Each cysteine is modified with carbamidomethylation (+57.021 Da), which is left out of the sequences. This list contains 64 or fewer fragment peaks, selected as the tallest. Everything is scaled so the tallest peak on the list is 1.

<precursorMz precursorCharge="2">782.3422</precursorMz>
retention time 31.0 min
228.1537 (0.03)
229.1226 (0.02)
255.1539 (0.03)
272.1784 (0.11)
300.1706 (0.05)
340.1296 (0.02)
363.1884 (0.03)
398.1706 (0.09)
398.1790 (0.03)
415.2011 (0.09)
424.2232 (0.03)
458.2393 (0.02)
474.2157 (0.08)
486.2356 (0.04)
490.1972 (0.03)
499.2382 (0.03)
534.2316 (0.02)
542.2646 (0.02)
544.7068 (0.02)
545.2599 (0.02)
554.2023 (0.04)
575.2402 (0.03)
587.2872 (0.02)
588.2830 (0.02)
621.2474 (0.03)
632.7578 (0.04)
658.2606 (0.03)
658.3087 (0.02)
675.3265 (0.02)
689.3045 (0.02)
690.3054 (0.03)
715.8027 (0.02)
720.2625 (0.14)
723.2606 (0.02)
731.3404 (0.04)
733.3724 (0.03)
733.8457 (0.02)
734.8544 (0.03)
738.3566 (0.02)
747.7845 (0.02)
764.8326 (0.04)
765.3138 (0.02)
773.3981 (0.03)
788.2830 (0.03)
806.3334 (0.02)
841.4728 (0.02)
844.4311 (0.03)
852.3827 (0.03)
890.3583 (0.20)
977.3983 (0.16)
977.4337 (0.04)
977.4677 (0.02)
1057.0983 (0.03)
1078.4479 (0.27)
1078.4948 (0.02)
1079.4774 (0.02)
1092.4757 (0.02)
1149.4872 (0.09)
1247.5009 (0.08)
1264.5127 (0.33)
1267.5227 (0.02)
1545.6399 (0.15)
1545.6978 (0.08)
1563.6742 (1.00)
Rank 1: WIDATSGIY(+79.97)NSEK (almost certain, 99%)
Elemental formula: C66H99N16O26P
Cleavages seen: 9 of 12
Source protein: LIM domain only protein 7 (LMO7, Q8WWI1)
Protein's organism: Homo sapiens
Precursor neutral mass: 1562.670 Da
Stretches of unproven order: Y9-N10, S11-K13
Peaks accounted for:
272.1784 a2
300.1706 b2
363.1884 y3
415.2011 b3
458.2393 a4
486.2356 b4
575.2402 y10(2+)
587.2872 b5
632.7578 y11(2+)
689.3045 y12(2+)
720.2625 y5
731.3404 b7
844.4311 b8
890.3583 y7
977.3983 y8
1078.4479 y9
1149.4872 y10
1247.5009 y11-NH3
1264.5127 y11
1563.6742 prec

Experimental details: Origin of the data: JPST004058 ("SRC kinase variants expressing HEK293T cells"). This one is from Homo sapiens. Sample conditions: strain: HEK293T; material: cell lysate; extract: TiO2 phosphopeptide enrichment. Digested with trypsin.